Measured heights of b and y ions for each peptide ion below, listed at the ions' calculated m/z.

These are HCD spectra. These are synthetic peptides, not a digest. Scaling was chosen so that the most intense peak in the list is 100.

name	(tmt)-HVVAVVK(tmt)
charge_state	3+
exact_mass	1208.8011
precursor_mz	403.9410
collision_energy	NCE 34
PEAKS
(184.118, 2) b1++, (233.652, 13) b2++, (238.176, 2) y2++, (283.187, 23) b3++, (318.705, 13) b4++, (367.229, 100) b1+, (368.239, 12) b5++, (376.276, 78) y1+,
(466.298, 85) b2+, (475.344, 88) y2+, (565.366, 29) b3+, (574.413, 24) y3+, (636.403, 36) b4+, (645.450, 30) y4+, (735.471, 3) b5+

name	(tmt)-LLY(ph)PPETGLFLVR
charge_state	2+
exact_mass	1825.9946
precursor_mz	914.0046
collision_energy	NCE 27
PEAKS
(175.119, 31) y1+, (274.187, 5) y2+, (343.254, 72) b1+, (387.271, 8) y3+, (456.338, 41) b2+, (534.340, 10) y4+, (564.824, 6) y10++, (699.368, 100) b3+,
(704.445, 6) y6+, (742.881, 2) y12++, (796.421, 2) b4+, (805.493, 21) y7+, (893.474, 5) b5+, (1022.516, 18) b6+, (1031.588, 6) y9+, (1128.641, 68) y10+,
(1180.585, 2) b8+, (1293.669, 4) b9+, (1371.671, 14) y11+, (1440.738, 3) b10+, (1484.755, 23) y12+, (1553.822, 4) b11+, (1652.890, 8) b12+

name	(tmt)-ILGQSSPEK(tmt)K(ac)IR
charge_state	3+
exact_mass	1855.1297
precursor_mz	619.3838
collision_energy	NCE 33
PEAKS
(175.119, 50) y1+, (288.203, 4) y2+, (343.254, 53) b1+, (408.287, 41) y4++, (456.338, 30) b2+, (458.309, 4) y3+, (513.360, 12) b3+, (521.335, 27) y6++,
(564.851, 17) y7++, (608.367, 12) y8++, (641.418, 26) b4+, (672.396, 6) y9++, (699.922, 16) b9++, (700.907, 56) y10++, (728.450, 15) b5+, (757.449, 100) y11++,
(784.974, 45) b10++, (815.482, 20) b6+, (841.516, 36) b11++, (1041.662, 17) y6+, (1215.726, 5) y8+

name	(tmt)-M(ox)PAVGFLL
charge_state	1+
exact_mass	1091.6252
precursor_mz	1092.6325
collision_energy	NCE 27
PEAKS
(377.206, 100) b1+, (474.258, 3) b2+, (545.295, 34) b3+, (548.344, 4) y5+, (644.364, 83) b4+, (701.385, 20) b5+, (716.434, 100) y7+, (848.454, 49) b6+,
(961.538, 59) b7+

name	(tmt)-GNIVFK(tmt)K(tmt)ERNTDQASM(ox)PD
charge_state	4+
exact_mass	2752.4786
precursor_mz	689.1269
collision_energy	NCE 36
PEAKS
(231.098, 100) y2+, (378.133, 2) y3+, (401.235, 1) b2+, (514.319, 2) b3+, (535.343, 1) b8+++, (559.360, 1) b6++, (613.387, 2) b4+, (697.416, 43) b12+++,
(740.102, 19) b13+++, (763.781, 20) b14+++, (792.792, 32) b15+++, (802.511, 2) b8++, (841.803, 6) b16+++, (1045.620, 2) b12++, (1145.168, 1) b14++

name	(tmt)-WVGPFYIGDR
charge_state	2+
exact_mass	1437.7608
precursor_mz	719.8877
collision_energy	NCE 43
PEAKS
(175.119, 100) y1+, (290.146, 4) y2+, (347.167, 12) y3+, (416.250, 86) b1+, (460.251, 10) y4+, (515.318, 30) b2+, (572.339, 37) b3+, (623.315, 8) y5+,
(669.392, 2) b4+, (770.383, 2) y6+, (816.461, 29) b5+, (867.436, 9) y7+, (924.457, 23) y8+, (979.524, 9) b6+, (1023.526, 21) y9+

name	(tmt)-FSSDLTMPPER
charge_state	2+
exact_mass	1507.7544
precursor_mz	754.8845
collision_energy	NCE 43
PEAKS
(175.119, 66) y1+, (304.162, 3) y2+, (377.239, 26) b1+, (401.214, 9) y3+, (464.271, 10) b2+, (498.267, 59) y4+, (551.303, 8) b3+, (629.308, 10) y5+,
(666.330, 100) b4+, (730.355, 7) y6+, (779.414, 33) b5+, (843.439, 42) y7+, (880.461, 35) b6+, (958.466, 3) y8+, (1011.502, 7) b7+, (1045.498, 5) y9+,
(1132.530, 7) y10+, (1334.650, 5) b10+

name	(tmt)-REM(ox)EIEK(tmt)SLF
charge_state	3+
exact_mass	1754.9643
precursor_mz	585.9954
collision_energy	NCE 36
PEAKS
(166.086, 52) y1+, (193.639, 17) b1++, (258.161, 27) b2++, (279.170, 19) y2+, (386.271, 10) b1+, (396.200, 31) b4++, (515.314, 23) b2+, (517.263, 21) b6++,
(621.336, 15) y8++, (695.892, 23) b7++, (723.460, 96) y4+, (739.408, 10) b8++, (791.392, 25) b4+, (852.503, 100) y5+, (965.587, 50) y6+, (1033.519, 8) b6+,
(1094.630, 19) y7+

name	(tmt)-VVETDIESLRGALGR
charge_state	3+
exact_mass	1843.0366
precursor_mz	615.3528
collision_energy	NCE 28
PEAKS
(175.119, 4) y1+, (329.239, 8) b1+, (415.254, 23) y8++, (473.283, 4) y5+, (536.317, 100) y10++, (557.350, 4) b3+, (644.354, 8) y12++, (758.410, 8) y14++,
(773.424, 23) b5+, (835.470, 4) b14++

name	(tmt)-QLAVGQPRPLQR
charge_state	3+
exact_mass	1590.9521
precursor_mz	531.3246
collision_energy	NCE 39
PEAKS
(175.119, 73) y1+, (257.161, 4) y4++, (303.178, 6) y2+, (358.229, 48) b1+, (383.738, 14) y6++, (416.262, 3) y3+, (447.767, 2) y7++, (471.313, 50) b2+,
(476.278, 6) y8++, (513.314, 57) y4+, (525.812, 7) y9++, (540.330, 13) b8++, (542.350, 100) b3+, (561.331, 16) y10++, (588.856, 2) b9++, (617.873, 31) y11++,
(641.418, 29) b4+, (645.398, 13) b10++, (698.440, 28) b5+, (709.427, 29) b11++, (766.468, 3) y6+, (826.498, 12) b6+, (894.527, 1) y7+, (951.548, 2) y8+,
(1050.617, 1) y9+, (1079.652, 1) b8+, (1234.738, 1) y11+

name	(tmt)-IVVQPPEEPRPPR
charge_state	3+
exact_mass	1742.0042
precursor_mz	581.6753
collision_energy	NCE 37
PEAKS
(175.119, 12) y1+, (272.172, 2) y2+, (311.693, 100) y5++, (343.254, 26) b1+, (369.224, 23) y3+, (376.214, 17) y6++, (442.323, 44) b2+, (489.262, 7) y8++,
(537.788, 40) y9++, (541.391, 56) b3+, (601.817, 5) y10++, (622.378, 16) y5+, (651.352, 9) y11++, (669.450, 62) b4+, (687.901, 8) b10++, (700.886, 20) y12++,
(751.421, 3) y6+, (784.954, 4) b12++, (880.464, 2) y7+, (977.516, 11) y8+, (992.598, 4) b7+, (1074.569, 21) y9+, (1121.640, 5) b8+, (1202.628, 2) y10+,
(1301.696, 1) y11+

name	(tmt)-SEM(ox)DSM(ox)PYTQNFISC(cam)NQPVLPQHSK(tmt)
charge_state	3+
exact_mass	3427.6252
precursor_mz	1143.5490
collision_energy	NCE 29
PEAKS
(300.687, 4) y3++, (376.276, 13) y1+, (413.243, 18) y5++, (446.245, 3) b2+, (463.308, 18) y2+, (469.785, 9) y6++, (567.845, 17) y8++, (600.367, 20) y3+,
(708.307, 9) b4+, (728.425, 4) y4+, (795.339, 7) b5+, (812.427, 7) y12++, (825.478, 100) y5+, (938.562, 17) y6+, (942.375, 37) b6+, (1037.630, 5) y7+,
(1134.683, 54) y8+, (1202.491, 11) b8+, (1303.538, 6) b9+, (1376.785, 6) y10+, (1431.597, 3) b10+, (1536.815, 3) y11+, (1545.640, 3) b11+, (1623.847, 11) y12+,
(1736.932, 3) y13+

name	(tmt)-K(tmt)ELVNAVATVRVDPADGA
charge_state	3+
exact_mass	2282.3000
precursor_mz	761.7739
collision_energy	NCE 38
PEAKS
(147.076, 6) y2+, (262.103, 3) y3+, (294.218, 8) b1++, (358.739, 79) b2++, (415.281, 67) b3++, (430.193, 8) y5+, (464.815, 43) b4++, (521.837, 100) b5++,
(545.220, 2) y6+, (557.355, 71) b6++, (587.428, 6) b1+, (606.889, 25) b7++, (692.932, 7) b9++, (716.471, 5) b2+, (829.555, 7) b3+, (899.458, 3) y9+,
(927.564, 14) b13++, (928.623, 6) b4+, (1000.506, 7) y10+, (1011.609, 2) b15++, (1042.666, 4) b5+, (1071.543, 18) y11+, (1113.703, 4) b6+, (1170.611, 10) y12+,
(1212.772, 2) b7+, (1241.648, 7) y13+, (1355.691, 7) y14+

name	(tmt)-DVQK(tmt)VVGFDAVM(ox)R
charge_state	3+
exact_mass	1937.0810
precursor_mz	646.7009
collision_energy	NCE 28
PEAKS
(175.119, 21) y1+, (345.197, 15) b1+, (444.266, 4) b2+, (465.295, 16) b4++, (492.260, 38) y4+, (514.829, 38) b5++, (564.363, 48) b6++, (572.324, 3) b3+,
(592.874, 10) b7++, (666.408, 7) b8++, (683.889, 3) y10++, (723.922, 100) b9++, (747.919, 4) y11++, (759.440, 17) b10++, (797.453, 3) y12++, (808.974, 19) b11++,
(811.377, 9) y7+, (882.492, 8) b12++, (910.445, 4) y8+